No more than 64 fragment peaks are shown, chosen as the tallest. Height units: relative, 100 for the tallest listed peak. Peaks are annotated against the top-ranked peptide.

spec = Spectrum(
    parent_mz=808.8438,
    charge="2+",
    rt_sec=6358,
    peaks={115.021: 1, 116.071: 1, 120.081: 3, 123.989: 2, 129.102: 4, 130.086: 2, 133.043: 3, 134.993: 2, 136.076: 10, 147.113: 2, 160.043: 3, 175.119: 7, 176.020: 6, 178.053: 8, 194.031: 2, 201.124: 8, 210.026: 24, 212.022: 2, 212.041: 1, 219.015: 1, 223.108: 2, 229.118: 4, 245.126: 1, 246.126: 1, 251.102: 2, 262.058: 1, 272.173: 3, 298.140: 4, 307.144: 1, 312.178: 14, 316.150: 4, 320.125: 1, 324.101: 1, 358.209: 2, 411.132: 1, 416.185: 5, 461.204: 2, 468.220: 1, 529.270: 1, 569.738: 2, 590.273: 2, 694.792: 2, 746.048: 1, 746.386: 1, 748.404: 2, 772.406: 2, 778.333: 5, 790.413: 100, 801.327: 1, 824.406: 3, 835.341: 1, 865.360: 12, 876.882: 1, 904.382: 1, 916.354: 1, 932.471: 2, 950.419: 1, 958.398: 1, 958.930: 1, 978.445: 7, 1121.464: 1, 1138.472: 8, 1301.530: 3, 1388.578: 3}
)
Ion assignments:
- 175.119: y1 +R
- 312.178: y2 +H
- 590.273: y4 +YD
- 778.333: y6 +GM
- 865.360: y7 +S
- 978.445: y8 +L
- 1138.472: y9 +C(cam)
- 569.738: y9++
- 1301.530: y10 +Y
- 1388.578: y11 +S
- 694.792: y11++
- 229.118: b2 +DL
- 316.150: b3 +S
- 1121.464: y9-NH3
- 298.140: b3-H2O
- 461.204: b4-H2O
- 201.124: a2
- 411.132: int. SYC(cam)
- 133.043: Imm-C(cam)
- 136.076: Imm-Y
Call: DLSYC(cam)LSGMYDHR - high, 99%
Modified residues: carbamidomethylation on C5; Monoisotopic mass: 1615.6759 Da; Mass error: -1.8 ppm; Matched intensity: 33%; Bond coverage: 9 of 12; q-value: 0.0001; Taxon: Mus musculus; Residues whose order the peaks leave open: D1-L2, G8-M9, Y10-D11

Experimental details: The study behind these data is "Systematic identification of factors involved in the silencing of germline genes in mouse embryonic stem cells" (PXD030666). The biological source of the sample is Mus musculus. Sample details: material: embryonic stem cells; genotype: Usp7 knockout; treatment: anti-USP7 immunoprecipitation; extract: USP7 immunoprecipitate. Digestion protease: trypsin. Tandem mass spectra were obtained on Q Exactive Plus.